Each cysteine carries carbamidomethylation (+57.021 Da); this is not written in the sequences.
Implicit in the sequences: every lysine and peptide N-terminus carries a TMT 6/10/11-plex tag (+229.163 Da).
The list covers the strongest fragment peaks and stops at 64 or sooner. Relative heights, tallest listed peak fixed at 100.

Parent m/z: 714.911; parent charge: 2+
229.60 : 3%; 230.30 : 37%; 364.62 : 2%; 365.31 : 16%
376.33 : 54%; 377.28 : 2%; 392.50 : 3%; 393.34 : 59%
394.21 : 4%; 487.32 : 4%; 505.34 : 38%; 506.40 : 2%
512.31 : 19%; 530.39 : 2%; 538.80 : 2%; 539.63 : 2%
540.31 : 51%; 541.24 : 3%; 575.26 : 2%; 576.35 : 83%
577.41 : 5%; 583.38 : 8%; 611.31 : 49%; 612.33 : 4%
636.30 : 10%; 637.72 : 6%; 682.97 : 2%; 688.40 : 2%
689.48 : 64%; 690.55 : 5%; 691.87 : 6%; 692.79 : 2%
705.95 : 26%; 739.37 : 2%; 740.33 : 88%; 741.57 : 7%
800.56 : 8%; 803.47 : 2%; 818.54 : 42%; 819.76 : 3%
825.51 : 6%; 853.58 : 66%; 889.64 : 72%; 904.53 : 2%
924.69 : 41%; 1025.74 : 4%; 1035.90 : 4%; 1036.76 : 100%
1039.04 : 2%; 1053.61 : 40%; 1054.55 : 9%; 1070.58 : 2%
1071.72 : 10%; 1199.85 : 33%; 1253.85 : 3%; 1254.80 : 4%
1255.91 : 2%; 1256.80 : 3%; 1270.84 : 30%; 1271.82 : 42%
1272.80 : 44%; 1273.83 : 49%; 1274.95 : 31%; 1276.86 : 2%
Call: YFAEIAEK, 99%
Matched intensity: 73%; Bonds covered: 7 of 7; Species: Paratrimastix pyriformis
Ion assignments:
* 365.31 = a1
* 376.33 = y1
* 377.28 = y1+i
* 393.34 = b1
* 394.21 = b1+i
* 487.32 = y2-H2O
* 505.34 = y2
* 506.40 = y2+i
* 512.31 = a2
* 540.31 = b2
* 541.24 = b2+i
* 576.35 = y3
* 577.41 = y3+i
* 583.38 = a3
* 611.31 = b3
* 612.33 = b3+i
* 689.48 = y4
* 690.55 = y4+i
* 705.95 = precursor-H2O^2
* 740.33 = b4
* 800.56 = y5-H2O
* 818.54 = y5
* 825.51 = a5
* 853.58 = b5
* 889.64 = y6
* 924.69 = b6
* 1025.74 = a7
* 1036.76 = y7
* 1053.61 = b7
* 1054.55 = b7+i

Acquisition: Derived from Paratrimastix pyriformis. Enzyme used for proteolysis: trypsin. Setup: Orbitrap Fusion, CID. Low-resolution MS/MS; allow 0.5 m/z on fragment masses.